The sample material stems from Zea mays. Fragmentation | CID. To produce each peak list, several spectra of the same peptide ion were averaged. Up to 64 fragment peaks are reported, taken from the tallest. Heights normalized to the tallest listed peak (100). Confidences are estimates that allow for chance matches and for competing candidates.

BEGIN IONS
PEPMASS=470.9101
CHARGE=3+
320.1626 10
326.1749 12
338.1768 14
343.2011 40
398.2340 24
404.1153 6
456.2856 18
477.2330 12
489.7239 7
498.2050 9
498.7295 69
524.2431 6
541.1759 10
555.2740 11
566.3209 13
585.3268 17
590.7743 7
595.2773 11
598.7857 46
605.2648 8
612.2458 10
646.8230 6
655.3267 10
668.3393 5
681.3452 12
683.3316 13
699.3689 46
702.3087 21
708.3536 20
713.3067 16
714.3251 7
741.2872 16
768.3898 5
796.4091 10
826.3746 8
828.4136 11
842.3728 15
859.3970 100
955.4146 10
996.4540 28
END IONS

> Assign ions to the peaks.
320.16 = internal SIH-18; 326.17 = y3-17; 338.18 = internal SIH; 343.20 = y3; 404.12 = internal C(+57.02)NE; 456.29 = y4; 489.72 = y8-18^2+; 498.21 = internal SIHC(+57.02); 498.73 = y8^2+; 541.18 = internal HC(+57.02)NE; 555.27 = y9^2+; 585.33 = y5; 598.79 = y10^2+; 655.33 = y11^2+; 699.37 = y6; 826.37 = b7; 842.37 = y7-17; 859.40 = y7; 955.41 = b8; 996.45 = y8

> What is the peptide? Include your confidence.
TLSIHC(+57.02)NELPAR (0.99)

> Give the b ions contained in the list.
b7 and b8.

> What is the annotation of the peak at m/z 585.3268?
The ion observed at m/z 585.3268 is y5. It represents the last 5 residues (ELPAR), charge 1+.